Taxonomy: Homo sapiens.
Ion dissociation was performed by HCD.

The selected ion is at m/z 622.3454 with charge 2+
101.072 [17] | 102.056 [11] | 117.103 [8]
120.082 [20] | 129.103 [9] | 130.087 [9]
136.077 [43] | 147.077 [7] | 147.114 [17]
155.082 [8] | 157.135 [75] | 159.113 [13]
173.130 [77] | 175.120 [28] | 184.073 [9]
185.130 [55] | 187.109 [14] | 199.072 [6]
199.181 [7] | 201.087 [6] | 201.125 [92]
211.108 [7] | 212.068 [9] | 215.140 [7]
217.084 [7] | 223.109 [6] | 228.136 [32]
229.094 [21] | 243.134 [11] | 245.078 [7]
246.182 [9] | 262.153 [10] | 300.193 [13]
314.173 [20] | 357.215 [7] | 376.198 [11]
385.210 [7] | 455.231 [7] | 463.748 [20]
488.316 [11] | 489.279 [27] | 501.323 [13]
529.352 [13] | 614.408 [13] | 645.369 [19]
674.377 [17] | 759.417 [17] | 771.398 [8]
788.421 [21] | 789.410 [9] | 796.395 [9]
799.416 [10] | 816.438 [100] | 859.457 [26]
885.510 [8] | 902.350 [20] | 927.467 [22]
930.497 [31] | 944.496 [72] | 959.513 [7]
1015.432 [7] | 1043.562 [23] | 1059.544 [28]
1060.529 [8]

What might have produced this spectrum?
* SLVQGNGVLNSR: 0.99

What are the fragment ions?
101.072	immonium Q
173.130	a2+
175.120	y1+
201.125	b2+
228.136	int VQ
229.094	int GNG
262.153	y2+
300.193	b3+
376.198	y3+
463.748	y9-H2O++
489.279	y4+
645.369	y6+
759.417	y7+
799.416	y8-NH3+
816.438	y8+
927.467	y9-NH3+
944.496	y9+
1043.562	y10+

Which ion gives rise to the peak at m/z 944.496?
The annotation at m/z 944.496 is y9+, which stands for the last 9 residues (QGNGVLNSR), charge 1+.

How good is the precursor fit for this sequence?
The theoretical value, m/z 622.3413, yields a relative error of +6.6 ppm.